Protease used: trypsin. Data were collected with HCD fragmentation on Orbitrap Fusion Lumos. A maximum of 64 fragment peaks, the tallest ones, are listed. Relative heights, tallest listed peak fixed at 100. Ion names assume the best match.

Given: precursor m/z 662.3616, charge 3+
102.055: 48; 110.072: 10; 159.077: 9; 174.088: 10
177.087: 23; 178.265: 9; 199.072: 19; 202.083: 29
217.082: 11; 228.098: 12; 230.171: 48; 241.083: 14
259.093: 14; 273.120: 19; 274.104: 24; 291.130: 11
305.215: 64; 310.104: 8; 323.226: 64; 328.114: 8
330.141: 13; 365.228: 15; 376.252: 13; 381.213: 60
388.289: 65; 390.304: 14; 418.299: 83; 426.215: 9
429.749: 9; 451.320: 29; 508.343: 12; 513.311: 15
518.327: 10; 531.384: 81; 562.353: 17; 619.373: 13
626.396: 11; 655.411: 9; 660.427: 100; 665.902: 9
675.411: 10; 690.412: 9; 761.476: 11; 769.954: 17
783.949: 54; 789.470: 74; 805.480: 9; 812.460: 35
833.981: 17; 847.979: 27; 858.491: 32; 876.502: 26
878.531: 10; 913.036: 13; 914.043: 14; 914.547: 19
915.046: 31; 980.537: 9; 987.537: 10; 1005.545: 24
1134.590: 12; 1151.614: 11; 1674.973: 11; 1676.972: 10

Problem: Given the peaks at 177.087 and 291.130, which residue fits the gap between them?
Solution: The observed gap, 114.043, agrees with the residue mass of asparagine (N), 114.043.

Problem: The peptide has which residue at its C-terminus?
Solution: A, alanine.

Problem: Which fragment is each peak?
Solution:
177.087 y2
291.130 y3
980.537 y7
418.299 b1
531.384 b2
660.427 b3
789.470 b4
876.502 b5
1005.545 b6
1134.590 b7
783.949 b8 2+
812.460 b9 2+
847.979 b10 2+
159.077 y2-H2O
273.120 y3-H2O
274.104 y3-NH3
858.491 b5-H2O
987.537 b6-H2O
390.304 a1
761.476 a4
174.088 int. NS-CO
199.072 int. ES-H2O
202.083 int. NS
217.082 int. ES
241.083 int. EE-H2O
259.093 int. EE
330.141 int. GANS
562.353 int. EK[TMTpro]
619.373 int. EK[TMTpro]G
675.411 int. K[TMTpro]GAN
690.412 int. EK[TMTpro]GA
102.055 imm(E)
305.215 whole tag

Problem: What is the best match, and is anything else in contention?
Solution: {"[TMTpro]-LLEESEEK[TMTpro]GANSA": "very high, 99%"}

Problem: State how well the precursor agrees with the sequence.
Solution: Theory gives m/z 662.3609; the error is then +1.0 ppm.

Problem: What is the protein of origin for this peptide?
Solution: MCG1034862 (Pigbos1, A0A5F8MPY0), residues 45 to 57.